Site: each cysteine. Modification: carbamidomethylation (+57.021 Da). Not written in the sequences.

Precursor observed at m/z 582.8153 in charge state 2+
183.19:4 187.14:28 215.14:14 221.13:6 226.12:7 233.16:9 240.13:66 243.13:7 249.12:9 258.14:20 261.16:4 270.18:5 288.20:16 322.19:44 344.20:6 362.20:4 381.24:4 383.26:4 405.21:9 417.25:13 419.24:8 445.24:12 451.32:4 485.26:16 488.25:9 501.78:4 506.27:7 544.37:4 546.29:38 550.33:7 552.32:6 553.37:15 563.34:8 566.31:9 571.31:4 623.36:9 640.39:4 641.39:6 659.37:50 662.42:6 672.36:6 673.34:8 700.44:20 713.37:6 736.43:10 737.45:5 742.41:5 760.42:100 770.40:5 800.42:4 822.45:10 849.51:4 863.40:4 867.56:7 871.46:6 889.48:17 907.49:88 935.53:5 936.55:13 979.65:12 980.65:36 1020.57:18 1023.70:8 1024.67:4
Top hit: [Carbamyl]-TLFTLEELR (confidence 0.99)
Modified residues: carbamylation on the N-terminus | Share of listed intensity explained: 63% | Bonds covered: 7 of 8 | Residues whose order the peaks leave open: L8-R9
Annotation:
y2	288.20
y3	417.25
y4	546.29
y5	659.37
y6	760.42
y7	907.49
y8	1020.57
b2	258.14
b3	405.21
y6-H2O	742.41
y7-H2O	889.48
y7-H2O^2	445.24
y8-H2O^2	501.78
b2-H2O	240.13
b4-H2O	488.25
int. TL-CO	187.14
int. TL	215.14
int. FT-CO	221.13
int. LF-CO	233.16
int. LE	243.13
int. FT	249.12
int. LF	261.16
int. LFT-H2O	344.20
int. LFT	362.20
int. LEEL	485.26

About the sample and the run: Source organism: Homo sapiens. Sample details: strain: BT-474; material: cultured breast cancer cells; extract: full proteome, hydrophilic strong anion exchange fractionation; fraction: 11. Digestion enzyme: trypsin. Peptides were fragmented with HCD.